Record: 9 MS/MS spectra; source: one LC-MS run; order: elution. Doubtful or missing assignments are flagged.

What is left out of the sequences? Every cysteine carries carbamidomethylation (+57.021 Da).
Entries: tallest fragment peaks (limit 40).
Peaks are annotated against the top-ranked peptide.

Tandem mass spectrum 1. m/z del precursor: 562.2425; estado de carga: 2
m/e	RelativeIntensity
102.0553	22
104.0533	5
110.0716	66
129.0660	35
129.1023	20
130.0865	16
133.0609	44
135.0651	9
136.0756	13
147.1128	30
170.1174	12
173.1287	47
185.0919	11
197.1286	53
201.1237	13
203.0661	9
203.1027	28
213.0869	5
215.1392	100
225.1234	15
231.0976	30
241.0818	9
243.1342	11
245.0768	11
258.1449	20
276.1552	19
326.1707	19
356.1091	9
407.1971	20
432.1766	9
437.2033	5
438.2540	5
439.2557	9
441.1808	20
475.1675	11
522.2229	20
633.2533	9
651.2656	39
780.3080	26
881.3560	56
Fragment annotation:
y1 +K: 147.1128
y2 +E: 276.1552
y3 +M: 407.1971
y4 +D: 522.2229
y5 +E: 651.2656
y6 +E: 780.3080
y7 +T: 881.3560
y7 2+: 441.1808
b2 +EI: 243.1342
y1-H2O: 129.1023
y1-NH3: 130.0865
y2-H2O: 258.1449
y5-H2O: 633.2533
y7-H2O 2+: 432.1766
b2-H2O: 225.1234
b3-H2O: 326.1707
a1: 102.0553
a2: 215.1392
TE-CO internal: 203.1027
TE-H2O internal: 213.0869
TE internal: 231.0976
ED internal: 245.0768
TEED internal: 475.1675
immonium M: 104.0533
Peptide matches:
1. EITEEDMEK 99%
Chemical formula: C45H74N10O21S
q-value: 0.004

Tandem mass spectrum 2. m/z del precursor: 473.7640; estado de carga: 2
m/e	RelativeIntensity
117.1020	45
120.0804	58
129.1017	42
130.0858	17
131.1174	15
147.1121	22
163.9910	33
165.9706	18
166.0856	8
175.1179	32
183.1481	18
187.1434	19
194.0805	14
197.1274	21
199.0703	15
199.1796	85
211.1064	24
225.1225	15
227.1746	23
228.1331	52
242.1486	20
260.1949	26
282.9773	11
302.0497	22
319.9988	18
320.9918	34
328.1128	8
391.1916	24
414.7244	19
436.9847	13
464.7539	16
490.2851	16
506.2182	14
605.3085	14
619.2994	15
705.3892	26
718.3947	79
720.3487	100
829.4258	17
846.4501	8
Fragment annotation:
y1 +R: 175.1179
y3 +SE: 391.1916
y4 +D: 506.2182
y5 +L: 619.2994
y6 +T: 720.3487
b2 +LI: 227.1746
a2: 199.1796
precursor-H2O 2+: 464.7539
Peptide matches:
1. LITLDSER 95%
Chemical formula: C40H71N11O15
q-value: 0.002
Probable co-eluting peptide: VQLDTELK, 2+, precursor 473.27. Ions: y1 147.1121, b2 228.1331, y2 260.1949, y4 490.2851, y5 605.3085, y6 718.3947, y7 846.4501

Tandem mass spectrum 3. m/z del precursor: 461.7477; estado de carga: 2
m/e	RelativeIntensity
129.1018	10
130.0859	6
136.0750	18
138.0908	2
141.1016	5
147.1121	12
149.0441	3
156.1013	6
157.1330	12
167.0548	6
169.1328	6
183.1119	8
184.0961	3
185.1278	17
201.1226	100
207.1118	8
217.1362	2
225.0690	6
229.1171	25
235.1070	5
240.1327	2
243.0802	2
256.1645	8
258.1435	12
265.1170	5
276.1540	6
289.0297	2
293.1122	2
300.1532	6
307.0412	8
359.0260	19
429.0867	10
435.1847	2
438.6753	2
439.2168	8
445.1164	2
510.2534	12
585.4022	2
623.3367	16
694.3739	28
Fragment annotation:
y1 +K: 147.1121
y2 +E: 276.1540
y3 +Y: 439.2168
y4 +A: 510.2534
y5 +L: 623.3367
y6 +A: 694.3739
b2 +DL: 229.1171
b3 +A: 300.1532
y1-H2O: 129.1018
y1-NH3: 130.0859
y2-H2O: 258.1435
a2: 201.1226
LA-CO internal: 157.1330
LA internal: 185.1278
AY-CO internal: 207.1118
AY internal: 235.1070
ALA internal: 256.1645
YE-CO internal: 265.1170
YE internal: 293.1122
immonium Y: 136.0750
Peptide matches:
1. DLALAYEK 99%
Chemical formula: C42H67N9O14
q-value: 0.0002

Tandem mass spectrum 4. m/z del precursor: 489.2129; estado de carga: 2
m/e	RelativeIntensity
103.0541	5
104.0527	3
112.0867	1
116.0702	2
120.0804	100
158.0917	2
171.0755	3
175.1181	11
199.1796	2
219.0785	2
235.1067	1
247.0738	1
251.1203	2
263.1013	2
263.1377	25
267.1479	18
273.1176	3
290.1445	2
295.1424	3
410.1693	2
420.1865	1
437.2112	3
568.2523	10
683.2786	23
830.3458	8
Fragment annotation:
y1 +R: 175.1181
y2 +D: 290.1445
y3 +F: 437.2112
y4 +M: 568.2523
y5 +D: 683.2786
y6 +F: 830.3458
b2 +FF: 295.1424
b3 +D: 410.1693
y1-NH3: 158.0917
y2-NH3: 273.1176
y3-NH3: 420.1865
a2: 267.1479
DM-CO internal: 219.0785
FD-CO internal: 235.1067
DM internal: 247.0738
FD internal: 263.1013
immonium M: 104.0527
immonium R-NH3: 112.0867
immonium F: 120.0804
Peptide matches:
1. FFDMFDR 99%
Chemical formula: C46H60N10O12S
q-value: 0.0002

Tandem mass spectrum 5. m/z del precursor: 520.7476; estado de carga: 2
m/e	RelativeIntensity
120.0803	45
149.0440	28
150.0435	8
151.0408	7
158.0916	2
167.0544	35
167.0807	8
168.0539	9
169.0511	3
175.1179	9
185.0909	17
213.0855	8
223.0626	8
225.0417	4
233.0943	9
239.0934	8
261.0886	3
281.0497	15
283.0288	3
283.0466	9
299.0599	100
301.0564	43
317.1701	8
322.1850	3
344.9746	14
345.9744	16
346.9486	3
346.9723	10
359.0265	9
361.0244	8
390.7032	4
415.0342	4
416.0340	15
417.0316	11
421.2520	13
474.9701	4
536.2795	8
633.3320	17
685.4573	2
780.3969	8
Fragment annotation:
y1 +R: 175.1179
y2 +F: 322.1850
y3 +V: 421.2520
y4 +D: 536.2795
y5 +P: 633.3320
y5 2+: 317.1701
y6 +F: 780.3969
y6 2+: 390.7032
b2 +EM: 261.0886
y1-NH3: 158.0916
a2: 233.0943
immonium F: 120.0803
Peptide matches:
1. EMFPDVFR 99%
Chemical formula: C48H69N11O13S
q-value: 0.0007

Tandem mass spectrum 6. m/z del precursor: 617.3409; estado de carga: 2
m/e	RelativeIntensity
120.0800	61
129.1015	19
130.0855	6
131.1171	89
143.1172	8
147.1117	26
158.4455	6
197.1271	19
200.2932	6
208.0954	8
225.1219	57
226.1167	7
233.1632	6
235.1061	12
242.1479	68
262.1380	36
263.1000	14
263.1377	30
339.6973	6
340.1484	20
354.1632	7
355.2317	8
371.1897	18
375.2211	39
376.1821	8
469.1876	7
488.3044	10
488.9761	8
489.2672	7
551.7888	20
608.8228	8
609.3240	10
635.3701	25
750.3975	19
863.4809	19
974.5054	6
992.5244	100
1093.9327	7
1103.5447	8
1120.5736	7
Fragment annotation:
y1 +K: 147.1117
y2 +D: 262.1380
y3 +L: 375.2211
y4 +L: 488.3044
y5 +F: 635.3701
y6 +D: 750.3975
y7 +L: 863.4809
y8 +E: 992.5244
y9 +Q: 1120.5736
b2 +LQ: 242.1479
b3 +E: 371.1897
y1-H2O: 129.1015
y1-NH3: 130.0855
y8-H2O: 974.5054
y9-NH3: 1103.5447
y9-H2O 2+: 551.7888
b2-NH3: 225.1219
b3-NH3: 354.1632
precursor-NH3 2+: 608.8228
DF-CO internal: 235.1061
DF internal: 263.1000
LDF internal: 376.1821
LDFL internal: 489.2672
immonium F: 120.0800
precursor-NH3 2+ 13C: 609.3240
Peptide matches:
1. LQELDFLLDK 99%
Chemical formula: C57H92N12O18
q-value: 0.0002

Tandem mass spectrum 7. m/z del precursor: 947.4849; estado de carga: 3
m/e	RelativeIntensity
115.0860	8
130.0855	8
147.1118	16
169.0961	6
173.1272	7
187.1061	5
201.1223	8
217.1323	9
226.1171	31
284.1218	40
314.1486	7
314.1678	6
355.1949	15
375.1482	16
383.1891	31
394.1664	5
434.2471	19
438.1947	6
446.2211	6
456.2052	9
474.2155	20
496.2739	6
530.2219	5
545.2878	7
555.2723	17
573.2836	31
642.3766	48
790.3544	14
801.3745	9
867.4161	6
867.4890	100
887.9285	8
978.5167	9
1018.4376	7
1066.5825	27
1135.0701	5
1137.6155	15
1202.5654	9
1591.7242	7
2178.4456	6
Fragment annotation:
y1 +K: 147.1118
y6: 642.3766
y8 +PQ: 867.4890
y8 2+: 434.2471
y10 +AQ: 1066.5825
y11 +A: 1137.6155
b2 +VT: 201.1223
b5 +GTD: 474.2155
b6 +V: 573.2836
b8 +PM: 801.3745
y1-NH3: 130.0855
y9-NH3: 978.5167
b5-H2O: 456.2052
b6-H2O: 555.2723
a2: 173.1272
a5: 446.2211
a6: 545.2878
PA internal: 169.0961
QP internal: 226.1171
PAD internal: 284.1218
EIA internal: 314.1678
TGTD internal: 375.1482
PADV internal: 383.1891
PADVI internal: 496.2739
Peptide matches:
1. VTGTDVPMPFSESLEIAAQPQPADVIK 90%
Chemical formula: C126H202N30O42S
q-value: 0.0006

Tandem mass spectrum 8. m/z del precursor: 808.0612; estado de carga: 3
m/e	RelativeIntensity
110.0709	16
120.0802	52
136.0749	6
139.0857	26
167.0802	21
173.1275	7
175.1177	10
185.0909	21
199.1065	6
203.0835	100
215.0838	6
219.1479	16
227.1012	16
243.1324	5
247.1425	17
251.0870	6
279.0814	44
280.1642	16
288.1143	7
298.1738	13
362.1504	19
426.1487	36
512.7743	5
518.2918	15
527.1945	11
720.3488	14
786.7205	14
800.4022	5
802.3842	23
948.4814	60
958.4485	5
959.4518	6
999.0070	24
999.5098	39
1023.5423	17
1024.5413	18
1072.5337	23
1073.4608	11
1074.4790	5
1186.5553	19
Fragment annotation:
y1 +R: 175.1177
y4 +ETI: 518.2918
y6 +SD: 720.3488
y8 +TH: 958.4485
y10 +LD: 1186.5553
y17 2+: 948.4814
y18 2+ +T: 999.0070
y19 2+ +F: 1072.5337
b2 +M(ox)M: 279.0814
b3 +F: 426.1487
b4 +T: 527.1945
b2-CH4SO: 215.0838
b3-CH4SO: 362.1504
a2: 251.0870
precursor-CH4SO 3+: 786.7205
precursor-NH3 3+: 802.3842
PS-H2O internal: 167.0802
PS internal: 185.0909
TP internal: 199.1065
LE internal: 243.1324
PSL-H2O internal: 280.1642
PSL internal: 298.1738
immonium H: 110.0709
immonium F: 120.0802
y8 13C: 959.4518
y18 2+ 13C: 999.5098
Peptide matches:
1. M(ox)MFTPSLLEAVLDTHSDETIR 50%
2. MM(ox)FTPSLLEAVLDTHSDETIR 40%
The peaks do not settle the modification site.

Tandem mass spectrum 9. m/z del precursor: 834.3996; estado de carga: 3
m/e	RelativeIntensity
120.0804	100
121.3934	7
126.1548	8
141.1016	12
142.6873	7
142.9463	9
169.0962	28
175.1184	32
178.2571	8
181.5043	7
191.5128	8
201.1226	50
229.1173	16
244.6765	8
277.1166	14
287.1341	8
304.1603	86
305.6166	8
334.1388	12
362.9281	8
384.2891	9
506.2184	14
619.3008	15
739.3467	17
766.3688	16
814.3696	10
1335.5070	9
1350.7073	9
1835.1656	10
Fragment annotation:
y1 +R: 175.1184
y2 +E: 304.1603
y4 +SD: 506.2184
y5 +I: 619.3008
y6 +F: 766.3688
y13 2+: 739.3467
b2 +DL: 229.1173
y2-NH3: 287.1341
a2: 201.1226
PA-CO internal: 141.1016
PA internal: 169.0962
FE internal: 277.1166
FEG internal: 334.1388
immonium F: 120.0804
Peptide matches:
1. DLFEGLFTTPAETANQFISDER 90%
Chemical formula: C111H165N27O39
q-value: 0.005

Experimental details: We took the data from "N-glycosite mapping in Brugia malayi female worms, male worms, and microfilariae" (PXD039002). Organism of origin: Brugia malayi. Sample details: material: whole worms; time: adult female; treatment: PNGase F deglycosylation in 18O water; extract: total tryptic peptides (no enrichment). The digesting enzyme was trypsin. Mass spectrometer Q Exactive, fragmentation HCD.